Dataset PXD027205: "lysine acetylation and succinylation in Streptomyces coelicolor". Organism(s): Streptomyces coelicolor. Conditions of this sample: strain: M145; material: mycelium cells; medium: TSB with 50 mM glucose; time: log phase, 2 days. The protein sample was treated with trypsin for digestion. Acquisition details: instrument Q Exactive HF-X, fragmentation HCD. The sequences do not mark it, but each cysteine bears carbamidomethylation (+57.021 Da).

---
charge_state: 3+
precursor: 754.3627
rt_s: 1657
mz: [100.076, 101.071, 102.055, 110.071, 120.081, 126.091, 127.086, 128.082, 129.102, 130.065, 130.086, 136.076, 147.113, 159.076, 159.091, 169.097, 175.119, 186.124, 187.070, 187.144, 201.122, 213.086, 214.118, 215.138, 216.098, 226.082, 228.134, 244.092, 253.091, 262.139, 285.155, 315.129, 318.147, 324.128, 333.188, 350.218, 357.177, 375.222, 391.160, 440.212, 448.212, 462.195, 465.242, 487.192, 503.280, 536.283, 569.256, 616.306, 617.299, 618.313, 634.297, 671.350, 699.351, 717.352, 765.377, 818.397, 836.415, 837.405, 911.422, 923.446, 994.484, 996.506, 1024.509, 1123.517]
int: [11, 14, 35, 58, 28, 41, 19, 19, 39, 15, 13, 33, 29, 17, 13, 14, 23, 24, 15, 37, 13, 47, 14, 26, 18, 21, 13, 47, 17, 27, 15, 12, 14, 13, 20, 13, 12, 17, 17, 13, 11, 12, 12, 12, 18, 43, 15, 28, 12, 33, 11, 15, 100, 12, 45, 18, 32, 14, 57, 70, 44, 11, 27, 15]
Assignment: VLHDAYPDINEASAFDQIDK
Probability correct: 0.99
Chemical formula: C100H149N25O35
Explained intensity: 74%
Cleavages seen: 16 of 19
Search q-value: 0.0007
From protein: Elongation factor Tu-1 (tuf1, P40174)
Location: 35-54
Taxon: Streptomyces coelicolor
Measured neutral mass: 2260.066 Da
Order not fixed by the main ion series: V1-H3, P7-D8
Fragment matches:
101.071 → imm. Q
102.055 → imm. E
110.071 → imm. H
120.081 → imm. F
129.102 → y1-H2O
130.086 → y1-NH3
136.076 → imm. Y
147.113 → y1
159.076 → int(AS)
187.070 → int(DA)
213.086 → int(PD)
216.098 → int(NE-CO)
226.082 → int(NE-H2O)
228.134 → int(IN)
244.092 → int(NE)
253.091 → int(HD)
262.139 → y2
315.129 → int(NEA)
324.128 → int(HDA)
350.218 → b3
357.177 → int(INE)
375.222 → y3
391.160 → int(FDQ)
440.212 → int(PDIN)
462.195 → int(AFDQ)
465.242 → b4
487.192 → int(HDAY)
503.280 → y4
536.283 → b5
569.256 → int(PDINE)
618.313 → y5
634.297 → b11(2+)
671.350 → a6
699.351 → b6
765.377 → y6
818.397 → y7-H2O
836.415 → y7
911.422 → b8
923.446 → y8
994.484 → y9
1024.509 → b9
1123.517 → y10